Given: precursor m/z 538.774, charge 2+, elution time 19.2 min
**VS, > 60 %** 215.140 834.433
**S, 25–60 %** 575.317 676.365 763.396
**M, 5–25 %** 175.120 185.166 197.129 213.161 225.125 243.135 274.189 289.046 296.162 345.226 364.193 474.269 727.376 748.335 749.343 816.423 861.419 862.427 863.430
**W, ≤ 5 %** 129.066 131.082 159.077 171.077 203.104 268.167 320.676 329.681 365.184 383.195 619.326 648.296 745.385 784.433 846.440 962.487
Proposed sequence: NVEM[Oxidation]IELGR
Confidence in the match: fair, 80%
Assignments: 175.120 = y(1) | 345.226 = y(3) | 474.269 = y(4) | 863.430 = y(7)
Likely also present: EIASTTEAVR [z=2] - 243.135 = b(2) | 274.189 = y(2) | 575.317 = y(5) | 676.365 = y(6) | 763.396 = y(7) | 834.433 = y(8)

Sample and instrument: Sample origin: Drosophila melanogaster. The sample: strain: Schneider 2 (S2) cells; material: cultured cells; medium: Sf-900II serum-free medium. Peptides were generated by digestion with trypsin.